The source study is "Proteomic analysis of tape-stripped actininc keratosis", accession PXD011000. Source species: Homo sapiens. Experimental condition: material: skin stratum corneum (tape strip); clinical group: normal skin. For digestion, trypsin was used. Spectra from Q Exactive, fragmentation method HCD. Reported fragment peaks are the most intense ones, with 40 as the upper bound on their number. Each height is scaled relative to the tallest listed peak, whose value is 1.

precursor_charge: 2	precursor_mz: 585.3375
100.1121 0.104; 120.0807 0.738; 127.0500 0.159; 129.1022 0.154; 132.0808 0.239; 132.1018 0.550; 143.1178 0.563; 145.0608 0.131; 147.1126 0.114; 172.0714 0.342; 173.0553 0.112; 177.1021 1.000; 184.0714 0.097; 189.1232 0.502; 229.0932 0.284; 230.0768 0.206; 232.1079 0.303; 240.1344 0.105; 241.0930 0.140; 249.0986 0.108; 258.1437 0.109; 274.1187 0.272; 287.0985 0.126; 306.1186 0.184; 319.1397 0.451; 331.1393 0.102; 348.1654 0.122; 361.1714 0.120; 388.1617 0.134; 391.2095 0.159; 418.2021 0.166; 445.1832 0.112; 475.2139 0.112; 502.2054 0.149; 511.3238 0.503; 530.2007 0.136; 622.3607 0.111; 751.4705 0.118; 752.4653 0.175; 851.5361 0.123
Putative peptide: [Carbamidomethyl]-FNVIQPGPIK
How sure: doubtful, 35%
Fragment matches: 120.0807 (imm F), 129.1022 (y1-H2O), 147.1126 (y1), 177.1021 (a1), 319.1397 (b2), 511.3238 (y5), 622.3607 (y6-NH3), 752.4653 (y7), 851.5361 (y8)